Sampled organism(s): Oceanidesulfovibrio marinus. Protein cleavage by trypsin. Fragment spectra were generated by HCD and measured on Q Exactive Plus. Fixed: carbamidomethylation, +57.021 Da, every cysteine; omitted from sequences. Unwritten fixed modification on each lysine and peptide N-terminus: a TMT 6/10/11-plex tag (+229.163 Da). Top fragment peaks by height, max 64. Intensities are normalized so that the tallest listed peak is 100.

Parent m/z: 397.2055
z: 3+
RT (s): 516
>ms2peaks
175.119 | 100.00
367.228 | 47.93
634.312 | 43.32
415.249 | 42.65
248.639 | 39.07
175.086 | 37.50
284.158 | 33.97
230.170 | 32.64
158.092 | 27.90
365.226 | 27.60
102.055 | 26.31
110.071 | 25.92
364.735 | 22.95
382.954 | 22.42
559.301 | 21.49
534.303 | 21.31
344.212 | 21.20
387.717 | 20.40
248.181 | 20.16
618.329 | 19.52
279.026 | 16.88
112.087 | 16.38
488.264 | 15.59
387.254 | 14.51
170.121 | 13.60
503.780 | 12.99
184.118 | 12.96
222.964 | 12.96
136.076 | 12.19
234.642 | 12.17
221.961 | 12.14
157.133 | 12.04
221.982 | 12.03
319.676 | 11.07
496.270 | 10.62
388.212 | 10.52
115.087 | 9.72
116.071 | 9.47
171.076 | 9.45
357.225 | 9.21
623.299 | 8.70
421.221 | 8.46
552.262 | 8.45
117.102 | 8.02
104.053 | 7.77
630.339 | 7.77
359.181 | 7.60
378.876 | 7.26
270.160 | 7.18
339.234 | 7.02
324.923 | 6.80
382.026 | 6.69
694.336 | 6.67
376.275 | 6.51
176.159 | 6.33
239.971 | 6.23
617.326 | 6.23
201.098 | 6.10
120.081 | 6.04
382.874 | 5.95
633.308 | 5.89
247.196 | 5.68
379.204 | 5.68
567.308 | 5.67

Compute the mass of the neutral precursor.
Neutral mass: 1188.595 Da; formula: (m/z − 1.00728) × 3.

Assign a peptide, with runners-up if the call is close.
HEAAMM(+15.99)VR (confidence 0.90); or HEAAM(+15.99)MVR (confidence 0.10)
Same sequence; the site is what is uncertain.

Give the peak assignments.
immonium E = 102.06, immonium M = 104.05, immonium H = 110.07, immonium R-NH3 = 112.09, y1-NH3 = 158.09, y1 = 175.12, b1++ = 184.12, cleaved tag = 230.17, b2++ = 248.64, b3++ = 284.16, b4++ = 319.68, a1 = 339.23, y3-CH4SO = 357.23, b1 = 367.23, y3 = 421.22, y4-CH4SO = 488.26, b2 = 496.27, y4 = 552.26, y5-CH4SO = 559.30, b3 = 567.31, y5 = 623.30, y6-CH4SO = 630.34, y6 = 694.34

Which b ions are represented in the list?
b1, b2, b3 and b4.

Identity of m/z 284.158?
That peak, m/z 284.158, is b3++: the first 3 residues (HEA), charge 2+.

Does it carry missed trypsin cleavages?
Zero missed sites.

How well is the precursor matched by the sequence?
m/z (calc) = 397.2055; error = 0.0 ppm.